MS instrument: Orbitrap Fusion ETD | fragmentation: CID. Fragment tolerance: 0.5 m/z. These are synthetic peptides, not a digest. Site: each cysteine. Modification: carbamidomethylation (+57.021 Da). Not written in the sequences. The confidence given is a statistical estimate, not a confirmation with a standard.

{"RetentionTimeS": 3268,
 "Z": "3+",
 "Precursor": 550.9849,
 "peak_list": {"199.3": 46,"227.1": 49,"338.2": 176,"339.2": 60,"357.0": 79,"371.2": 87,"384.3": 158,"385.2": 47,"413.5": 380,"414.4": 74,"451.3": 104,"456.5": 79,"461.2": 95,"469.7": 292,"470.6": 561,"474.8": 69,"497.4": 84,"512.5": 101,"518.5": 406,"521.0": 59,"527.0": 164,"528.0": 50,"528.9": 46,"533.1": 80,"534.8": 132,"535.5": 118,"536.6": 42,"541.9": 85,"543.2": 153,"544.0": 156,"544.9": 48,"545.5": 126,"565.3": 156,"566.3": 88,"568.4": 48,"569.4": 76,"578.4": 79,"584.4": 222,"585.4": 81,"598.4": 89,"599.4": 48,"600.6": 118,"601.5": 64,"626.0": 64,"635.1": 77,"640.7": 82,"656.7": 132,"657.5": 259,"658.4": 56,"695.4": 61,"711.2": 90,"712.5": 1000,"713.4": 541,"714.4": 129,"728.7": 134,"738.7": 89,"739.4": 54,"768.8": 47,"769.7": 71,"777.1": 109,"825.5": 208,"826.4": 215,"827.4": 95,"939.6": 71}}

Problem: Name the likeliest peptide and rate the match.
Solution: SLWGRLLLQPSPQR
Conf.: very strong
Alternative assignments: none in contention

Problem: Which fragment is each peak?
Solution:
413.5 y7²⁺
469.7 y8²⁺
470.6 b8²⁺
534.8 b9²⁺
584.4 y5
585.4 y5+i
712.5 y6
825.5 y7
826.4 b7
827.4 b7+i
939.6 b8